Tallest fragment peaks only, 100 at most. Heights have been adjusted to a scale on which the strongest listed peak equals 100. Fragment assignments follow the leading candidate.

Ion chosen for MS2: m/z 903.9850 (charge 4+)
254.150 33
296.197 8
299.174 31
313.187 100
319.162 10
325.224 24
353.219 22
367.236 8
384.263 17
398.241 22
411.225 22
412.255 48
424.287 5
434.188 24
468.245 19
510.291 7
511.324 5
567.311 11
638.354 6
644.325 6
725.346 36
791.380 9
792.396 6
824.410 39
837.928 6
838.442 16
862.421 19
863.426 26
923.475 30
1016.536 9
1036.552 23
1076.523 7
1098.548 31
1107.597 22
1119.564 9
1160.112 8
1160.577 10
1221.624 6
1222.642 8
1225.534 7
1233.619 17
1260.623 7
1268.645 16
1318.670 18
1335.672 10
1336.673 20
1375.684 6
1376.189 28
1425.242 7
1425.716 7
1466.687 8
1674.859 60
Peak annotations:
319.162 → y3 +GDK
434.188 → y4 +D
725.346 → y6 +YK
824.410 → y7 +V
923.475 → y8 +V
1036.552 → y9 +L
1107.597 → y10 +A
1221.624 → y11 +N
1335.672 → y12 +N
1674.859 → y15 +PEI
837.928 → y15^2
1268.645 → y23^2
1375.684 → y25^2 +DV
1425.242 → y26^2 +V
313.187 → b3 +IAQ
412.255 → b4 +V
511.324 → b5 +V
1318.670 → y12-NH3
254.150 → int VGP
296.197 → int PVV
353.219 → int VVGP
510.291 → int PVVDV
Peptide: IAQVVGPVVDVAFATDDKLPEINNALVVYKDGDK, fairly confident
Mods: none; Molecular formula: C163H262N40O52; Monoisotopic mass: 3611.9087 Da; Mass error: +0.6 ppm; Explained intensity: 56%; Cleavages seen: 16 of 33; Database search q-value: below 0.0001; Source protein: ATP synthase subunit beta (atpD, P95789); Protein positions: 6-39; Taxon: Streptococcus mutans; Residues whose order the peaks leave open: I1-Q3, G6-V8, D10-V11, A12-L19, P20-I22, Y29-K30, G32-K34

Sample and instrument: The sample was taken from Streptococcus mutans serotype C. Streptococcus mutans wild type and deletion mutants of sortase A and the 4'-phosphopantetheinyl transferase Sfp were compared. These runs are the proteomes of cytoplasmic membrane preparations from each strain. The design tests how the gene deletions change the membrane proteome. The sample: material: cytoplasmic membrane; medium: Terleckyj defined medium; genotype: srtA deletion. Cleavage enzyme: trypsin. Instrument = Q Exactive HF.